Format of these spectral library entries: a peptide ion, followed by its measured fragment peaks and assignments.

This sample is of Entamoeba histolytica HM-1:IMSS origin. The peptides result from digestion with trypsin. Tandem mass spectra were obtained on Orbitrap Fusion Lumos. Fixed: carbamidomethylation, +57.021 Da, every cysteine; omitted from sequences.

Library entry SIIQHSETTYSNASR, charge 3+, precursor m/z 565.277
> [158.09, 0.030] = y1-NH3
> [173.13, 1.000] = a2
> [175.12, 0.089] = y1
> [201.12, 0.187] = b2
> [202.08, 0.027] = SN internal
> [204.13, 0.028]
> [213.09, 0.032]
> [223.11, 0.029] = YS-CO internal
> [225.10, 0.054] = HS internal
> [235.11, 0.048]
> [237.12, 0.058]
> [242.15, 0.044] = IQ internal
> [244.21, 0.055]
> [245.12, 0.036] = y2-NH3
> [249.10, 0.058]
> [251.10, 0.038] = YS internal
> [262.15, 0.042] = y2
> [263.10, 0.044]
> [300.20, 0.030]
> [319.16, 0.031]
> [333.19, 0.091] = y3
> [336.13, 0.033]
> [379.21, 0.075] = IQH internal
> [430.20, 0.026] = y4-NH3
> [437.18, 0.029]
> [447.23, 0.189] = y4
> [466.20, 0.141]
> [466.24, 0.027] = IQHS internal
> [501.26, 0.038]
> [517.24, 0.039] = y5-NH3
> [534.26, 0.550] = y5
> [572.30, 0.033]
> [577.27, 0.027]
> [579.33, 0.041] = b5
> [595.28, 0.036]
> [609.27, 0.026]
> [617.78, 0.086] = y11-H2O 2+
> [626.78, 0.175] = y11 2+
> [636.30, 0.082]
> [643.34, 0.028]
> [673.29, 0.042]
> [678.32, 0.037]
> [680.30, 0.031] = y6-NH3
> [681.80, 0.085] = y12-H2O 2+
> [697.33, 0.311] = y6
> [707.34, 0.057]
> [729.84, 0.028]
> [747.35, 0.076] = y13 2+
> [761.36, 0.033]
> [777.39, 0.027] = b7-H2O
> [795.40, 0.045] = b7
> [798.37, 0.141] = y7
> [803.37, 0.027]
> [867.37, 0.056]
> [878.44, 0.060] = b8-H2O
> [896.44, 0.044] = b8
> [899.42, 0.107] = y8
> [961.47, 0.063]
> [979.48, 0.073] = b9-H2O
> [982.39, 0.041]
> [1028.46, 0.078] = y9
> [1097.48, 0.034] = y10-H2O
> [1115.50, 0.200] = y10
> [1252.56, 0.095] = y11
Certainty: 99%

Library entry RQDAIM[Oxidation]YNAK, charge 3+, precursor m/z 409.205
> [129.10, 0.492] = y1-H2O
> [130.07, 0.099]
> [130.09, 0.384] = y1-NH3
> [136.08, 0.306] = imm(Y)
> [140.08, 0.123]
> [147.11, 0.425] = y1
> [157.10, 0.076]
> [157.11, 0.161]
> [158.09, 0.130]
> [159.09, 0.091]
> [173.09, 0.068]
> [175.11, 0.149]
> [175.12, 0.465]
> [185.16, 0.131]
> [200.60, 0.068] = b3 2+
> [201.12, 0.119] = y2-NH3
> [204.13, 0.089]
> [217.10, 0.075]
> [218.15, 0.125] = y2
> [221.14, 0.114]
> [229.00, 0.118]
> [244.21, 0.409]
> [255.15, 0.501]
> [262.12, 0.095]
> [271.03, 0.122]
> [272.17, 0.088]
> [278.11, 0.073]
> [300.20, 0.400]
> [305.18, 0.135]
> [314.22, 0.076]
> [322.70, 0.105]
> [332.19, 0.145] = y3
> [333.19, 0.076]
> [359.20, 0.095]
> [361.15, 0.075]
> [376.22, 0.071]
> [378.20, 0.083]
> [379.20, 0.090]
> [386.71, 0.273]
> [387.87, 0.110] = p-CH4SO 3+
> [397.29, 0.263]
> [399.72, 0.211]
> [400.19, 0.429] = b3
> [400.22, 0.668]
> [443.24, 0.068] = a4
> [458.25, 0.070]
> [471.23, 1.000] = b4
> [477.27, 0.111]
> [495.26, 0.219] = y4
> [501.26, 0.065]
> [517.29, 0.175]
> [545.28, 0.408]
> [556.32, 0.068] = a5
> [559.30, 0.136]
> [578.29, 0.231] = y5-CH4SO
> [584.31, 0.278] = b5
> [590.35, 0.069]
> [605.33, 0.138]
> [615.29, 0.312]
> [642.29, 0.251] = y5
> [660.35, 0.413]
> [703.36, 0.319]
> [716.34, 0.115]
> [757.40, 0.233]
Certainty: 99%

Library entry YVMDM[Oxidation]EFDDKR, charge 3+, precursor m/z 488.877
> [155.12, 0.136]
> [171.08, 0.034]
> [173.13, 0.036]
> [174.06, 0.032]
> [175.12, 0.320] = y1
> [182.04, 0.071]
> [188.07, 0.061]
> [190.12, 0.043]
> [199.07, 0.049]
> [201.07, 0.047]
> [201.12, 0.045]
> [203.12, 0.112] = VM-CO internal
> [205.10, 0.050]
> [215.14, 0.041]
> [219.08, 0.066] = MD-CO internal
> [219.12, 0.139]
> [231.12, 0.030] = VM internal
> [235.14, 1.000] = a2
> [244.21, 0.231]
> [245.12, 0.058]
> [247.07, 0.142] = MD internal
> [247.11, 0.051]
> [263.07, 0.079] = DM[Oxidation] internal
> [263.14, 0.140] = b2
> [277.09, 0.049] = M[Oxidation]E internal
> [292.13, 0.062]
> [300.20, 0.168]
> [303.21, 0.647] = y2
> [330.11, 0.044]
> [330.15, 0.040]
> [340.67, 0.030] = y5 2+
> [346.14, 0.029] = VMD internal
> [392.11, 0.047] = DM[Oxidation]E internal
> [394.11, 0.079] = MDM[Oxidation] internal
> [397.29, 0.078]
> [418.24, 0.117] = y3
> [419.00, 0.056]
> [446.71, 0.091] = y7-CH4SO 2+
> [470.31, 0.031]
> [471.29, 0.032]
> [478.71, 0.147] = y7 2+
> [495.22, 0.031]
> [504.23, 0.133] = y8-CH4SO 2+
> [523.15, 0.038] = MDM[Oxidation]E internal
> [533.27, 0.164] = y4
> [536.22, 0.179] = y8 2+
> [560.74, 0.051]
> [569.75, 0.173] = y9-CH4SO 2+
> [583.36, 0.036]
> [588.32, 0.030]
> [601.74, 0.175] = y9 2+
> [617.32, 0.081]
> [619.28, 0.029] = y10-CH4SO 2+
> [651.28, 0.037] = y10 2+
> [680.34, 0.325] = y5
> [730.41, 0.156]
> [748.36, 0.047]
> [791.37, 0.050] = y6-H2O
> [809.38, 0.315] = y6
> [839.46, 0.056]
> [892.42, 0.115] = y7-CH4SO
> [956.41, 0.072] = y7
> [1007.44, 0.190] = y8-CH4SO
> [1071.44, 0.125] = y8
Certainty: 99%

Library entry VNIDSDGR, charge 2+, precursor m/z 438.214
> [98.98, 0.030]
> [101.07, 0.019]
> [102.05, 0.034]
> [110.07, 0.024]
> [129.07, 0.016]
> [129.10, 0.165]
> [130.09, 0.038]
> [136.08, 0.030]
> [141.07, 0.017]
> [143.12, 0.805]
> [147.08, 0.038]
> [147.11, 0.078]
> [154.09, 0.016]
> [158.09, 0.026] = y1-NH3
> [159.11, 0.016]
> [169.10, 0.022]
> [171.11, 0.223]
> [175.07, 0.026]
> [175.12, 0.128] = y1
> [185.17, 0.017]
> [186.12, 0.019] = a2
> [187.11, 0.030]
> [187.14, 0.017]
> [191.07, 0.051]
> [197.09, 0.023] = b2-NH3
> [200.14, 0.025]
> [201.12, 0.015]
> [214.12, 0.117] = b2
> [215.10, 0.039]
> [221.14, 0.030]
> [226.12, 0.025]
> [232.14, 0.064] = y2
> [244.17, 0.018]
> [244.21, 0.100]
> [258.14, 0.020]
> [260.20, 0.026]
> [271.18, 0.024]
> [290.10, 0.016]
> [300.20, 0.091]
> [385.73, 0.025]
> [397.29, 0.027]
> [399.23, 0.019]
> [405.73, 0.018]
> [416.26, 0.134]
> [429.25, 0.024]
> [434.20, 0.054] = y4
> [515.26, 0.021]
> [531.29, 0.079]
> [549.23, 0.157] = y5
> [570.32, 0.062]
> [587.35, 0.050]
> [618.32, 0.130]
> [632.37, 0.044]
> [658.42, 0.025]
> [660.38, 0.022]
> [662.31, 0.087] = y6
> [669.33, 0.023]
> [687.34, 0.023]
> [705.35, 1.000]
> [715.33, 0.037]
> [759.33, 0.025] = y7-NH3
> [764.29, 0.021]
> [776.35, 0.039] = y7
> [804.42, 0.021]
Certainty: 99%